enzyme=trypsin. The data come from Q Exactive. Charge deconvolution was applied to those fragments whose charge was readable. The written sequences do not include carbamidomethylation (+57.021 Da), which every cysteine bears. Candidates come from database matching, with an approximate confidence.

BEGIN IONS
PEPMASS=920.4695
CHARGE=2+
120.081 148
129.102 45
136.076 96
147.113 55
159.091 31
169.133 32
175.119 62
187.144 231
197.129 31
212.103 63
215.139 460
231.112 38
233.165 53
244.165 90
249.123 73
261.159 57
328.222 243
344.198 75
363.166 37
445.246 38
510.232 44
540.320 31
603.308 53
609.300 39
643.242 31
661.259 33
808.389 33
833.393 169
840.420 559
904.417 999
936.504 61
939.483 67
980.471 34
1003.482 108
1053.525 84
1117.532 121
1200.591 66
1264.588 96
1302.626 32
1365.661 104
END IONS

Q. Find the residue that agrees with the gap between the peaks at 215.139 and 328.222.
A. The peaks are 113.083 apart, matching leucine or isoleucine (L/I) with residue mass 113.084.

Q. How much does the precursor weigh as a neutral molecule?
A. Neutral mass: 1838.924 Da; formula: (m/z − 1.00728) × 2.

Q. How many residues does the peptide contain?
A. Residues: 17.

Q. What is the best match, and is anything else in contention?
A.
1. TLLFTFNVPGM[+15.9949]GNTSPK, 0.99

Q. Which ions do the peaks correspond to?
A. 120.081: F immonium | 129.102: y1-H2O+ | 147.113: y1+ | 187.144: a2+ | 197.129: b2-H2O+ | 215.139: b2+ | 231.112: internal FT-H2O | 233.165: internal LF-CO | 244.165: y2+ | 249.123: internal FT | 261.159: internal LF | 328.222: b3+ | 363.166: internal TFN | 510.232: internal FTFN | 603.308: y6+ | 840.420: y9-CH4SO+ | 904.417: y9+ | 939.483: y10-CH4SO+ | 1003.482: y10+ | 1053.525: y11-CH4SO+ | 1117.532: y11+ | 1200.591: y12-CH4SO+ | 1264.588: y12+ | 1365.661: y13+

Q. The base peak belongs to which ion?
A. m/z 904.417 is due to y9+, that is, the last 9 residues (PGMGNTSPK), charge 1+.